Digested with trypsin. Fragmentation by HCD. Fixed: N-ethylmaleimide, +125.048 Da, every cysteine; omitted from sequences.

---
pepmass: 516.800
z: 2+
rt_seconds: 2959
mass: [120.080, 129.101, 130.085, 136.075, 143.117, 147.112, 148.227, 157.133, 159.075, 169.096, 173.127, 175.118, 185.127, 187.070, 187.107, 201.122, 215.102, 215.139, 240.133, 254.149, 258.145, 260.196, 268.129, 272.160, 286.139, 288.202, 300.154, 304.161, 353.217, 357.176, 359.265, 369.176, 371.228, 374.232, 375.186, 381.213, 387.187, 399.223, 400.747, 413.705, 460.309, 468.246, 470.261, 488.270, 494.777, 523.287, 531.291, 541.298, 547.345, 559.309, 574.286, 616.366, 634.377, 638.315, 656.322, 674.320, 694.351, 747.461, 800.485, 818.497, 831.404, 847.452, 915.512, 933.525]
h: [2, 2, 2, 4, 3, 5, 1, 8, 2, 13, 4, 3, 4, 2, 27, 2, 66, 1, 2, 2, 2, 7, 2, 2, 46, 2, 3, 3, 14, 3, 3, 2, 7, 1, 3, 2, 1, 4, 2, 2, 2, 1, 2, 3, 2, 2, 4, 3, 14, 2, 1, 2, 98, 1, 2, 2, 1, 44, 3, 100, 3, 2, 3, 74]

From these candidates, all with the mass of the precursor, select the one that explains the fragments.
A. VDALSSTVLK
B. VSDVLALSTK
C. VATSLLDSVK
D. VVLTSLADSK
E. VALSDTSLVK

A, i.e. VDALSSTVLK. Matched b and y fragment ions: 13 for A, 3 for B, 3 for C, 2 for D and 5 for E.

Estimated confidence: very strong
Marked peaks: 129.10 [y1-18], 130.09 [y1-17], 147.11 [y1], 157.13 [internal AL-28], 159.08 [internal DA-28], 173.13 [internal LS-28], 185.13 [internal AL], 187.07 [internal DA], 187.11 [a2], 201.12 [internal LS], 215.10 [b2], 254.15 [internal ALS-18], 258.15 [a3], 260.20 [y2], 268.13 [b3-18], 272.16 [internal ALS], 286.14 [b3], 300.15 [internal DAL], 359.27 [y3], 371.23 [a4], 374.23 [y7^2+], 375.19 [internal SSTV], 381.21 [b4-18], 387.19 [internal DALS], 399.22 [b4], 400.75 [y8-18^2+], 460.31 [y4], 468.25 [b5-18], 547.35 [y5], 616.37 [y6-18], 634.38 [y6], 656.32 [b7-18], 747.46 [y7], 800.49 [y8-18], 818.50 [y8], 915.51 [y9-18], 933.53 [y9]